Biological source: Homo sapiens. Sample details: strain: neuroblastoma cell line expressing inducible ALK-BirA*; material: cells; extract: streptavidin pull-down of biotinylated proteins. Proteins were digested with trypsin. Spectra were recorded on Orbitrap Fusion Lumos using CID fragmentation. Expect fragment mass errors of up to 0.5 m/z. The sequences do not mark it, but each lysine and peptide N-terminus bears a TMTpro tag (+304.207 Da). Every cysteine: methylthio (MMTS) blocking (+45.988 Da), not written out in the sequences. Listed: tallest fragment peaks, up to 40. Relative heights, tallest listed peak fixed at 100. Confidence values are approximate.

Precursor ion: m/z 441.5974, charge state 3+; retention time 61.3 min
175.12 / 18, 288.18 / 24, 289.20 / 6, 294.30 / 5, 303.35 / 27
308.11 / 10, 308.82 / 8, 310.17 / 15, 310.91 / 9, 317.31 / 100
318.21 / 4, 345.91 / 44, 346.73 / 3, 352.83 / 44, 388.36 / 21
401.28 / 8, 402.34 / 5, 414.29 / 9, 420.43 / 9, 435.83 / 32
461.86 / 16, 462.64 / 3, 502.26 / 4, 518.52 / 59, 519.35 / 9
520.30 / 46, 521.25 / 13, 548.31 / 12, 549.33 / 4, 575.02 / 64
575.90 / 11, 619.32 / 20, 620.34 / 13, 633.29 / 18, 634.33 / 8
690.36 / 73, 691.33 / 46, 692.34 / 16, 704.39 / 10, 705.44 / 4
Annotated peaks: y1 175.12, y2 288.18, y5++ 310.17, b3++ 317.31, y6++ 345.91, b4++ 352.83, b5++ 388.36, y3 401.28, precursor-H2O+++ 435.83, b6++ 461.86, b2-H2O 502.26, b7++ 518.52, b2 520.30, b2 iso1 521.25, y4 548.31, y4 iso1 549.33, b8++ 575.02, y5 619.32, b3 633.29, b3 iso1 634.33, y6 690.36, b4 704.39, b4 iso1 705.44
Best match: NTLAAM(ox)LIR (0.99)
Mods: oxidation on M6 | Molecular formula: C51[13C]7H104N14[15N]2O16S | Calculated monoisotopic mass: 1321.7712 Da | Precursor mass error: -0.7 ppm | Share of listed intensity explained: 78% | Bond coverage: 7 of 8 | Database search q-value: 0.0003 | Protein: Bifunctional ligase/repressor BirA (birA, P06709) | Species: Escherichia coli | Measured neutral mass: 1321.770 Da